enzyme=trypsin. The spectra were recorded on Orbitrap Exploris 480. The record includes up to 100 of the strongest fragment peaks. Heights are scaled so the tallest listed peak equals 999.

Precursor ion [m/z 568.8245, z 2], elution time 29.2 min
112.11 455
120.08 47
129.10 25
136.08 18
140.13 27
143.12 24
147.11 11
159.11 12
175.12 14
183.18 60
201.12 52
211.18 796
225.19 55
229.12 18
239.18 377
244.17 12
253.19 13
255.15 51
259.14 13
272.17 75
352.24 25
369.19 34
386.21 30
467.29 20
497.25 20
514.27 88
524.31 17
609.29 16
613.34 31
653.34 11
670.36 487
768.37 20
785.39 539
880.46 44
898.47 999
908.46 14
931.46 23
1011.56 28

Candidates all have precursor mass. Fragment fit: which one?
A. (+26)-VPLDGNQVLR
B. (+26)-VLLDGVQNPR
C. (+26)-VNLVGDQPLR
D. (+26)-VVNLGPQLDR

Final answer: B, (+26)-VLLDGVQNPR.

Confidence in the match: good, 85%
Marked peaks:
175.12 y1
272.17 y2
386.21 y3
514.27 y4
613.34 y5
670.36 y6
785.39 y7
898.47 y8
1011.56 y9
239.18 b2
467.29 b4
524.31 b5
255.15 y2-NH3
369.19 y3-NH3
653.34 y6-NH3
768.37 y7-NH3
880.46 y8-H2O
211.18 a2
201.12 LD-CO internal
229.12 LD internal